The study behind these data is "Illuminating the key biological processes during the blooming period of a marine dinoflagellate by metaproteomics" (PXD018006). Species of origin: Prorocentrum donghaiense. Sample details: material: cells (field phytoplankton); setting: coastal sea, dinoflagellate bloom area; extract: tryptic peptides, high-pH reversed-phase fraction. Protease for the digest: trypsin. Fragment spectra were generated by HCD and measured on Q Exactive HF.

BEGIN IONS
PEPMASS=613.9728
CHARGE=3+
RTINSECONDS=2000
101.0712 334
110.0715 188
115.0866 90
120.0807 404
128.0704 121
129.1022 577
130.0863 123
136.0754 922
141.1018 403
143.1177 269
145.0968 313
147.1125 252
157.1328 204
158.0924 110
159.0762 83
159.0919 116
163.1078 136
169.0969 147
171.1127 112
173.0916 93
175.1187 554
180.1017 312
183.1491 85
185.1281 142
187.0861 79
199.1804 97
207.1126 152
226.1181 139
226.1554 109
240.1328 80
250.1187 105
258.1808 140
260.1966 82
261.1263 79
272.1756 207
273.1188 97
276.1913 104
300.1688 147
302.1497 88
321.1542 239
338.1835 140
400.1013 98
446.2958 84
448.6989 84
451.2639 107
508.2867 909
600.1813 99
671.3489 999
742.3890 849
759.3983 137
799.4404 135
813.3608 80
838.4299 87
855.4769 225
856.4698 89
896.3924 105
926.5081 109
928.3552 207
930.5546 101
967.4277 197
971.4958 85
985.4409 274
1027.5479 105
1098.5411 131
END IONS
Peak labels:
mz,ion
175.1187,y1+ +R
338.1835,y2+ +Y
451.2639,y3+ +I
508.2867,y4+ +G
671.3489,y5+ +Y
742.3890,y6+ +A
855.4769,y7+ +L
926.5081,y8+ +A
1027.5479,y9+ +T
261.1263,b2+ +IM[+15.9949]
813.3608,b7+
985.4409,b9+ +TA
158.0924,y1-NH3+
321.1542,y2-NH3+
896.3924,b8-H2O+
448.6989,b8-H2O++
967.4277,b9-H2O+
143.1177,internal GI-CO
145.0968,internal TA-CO
157.1328,internal AL-CO
171.1127,internal GI
173.0916,internal TA
185.1281,internal AL
110.0715,imm. H
136.0754,imm. Y
Peptide call: IM[+15.9949]NEHTATALAYGIYR
Confidence: 99%
Modified residues: oxidation on M2
Formula: C81H126N22O25S
Calculated mass: 1838.8985 Da
Explained intensity: 55%
Backbone bonds with an ion: 10 of 15
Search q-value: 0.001
Stretches of unproven order: I1-M2, N3-A7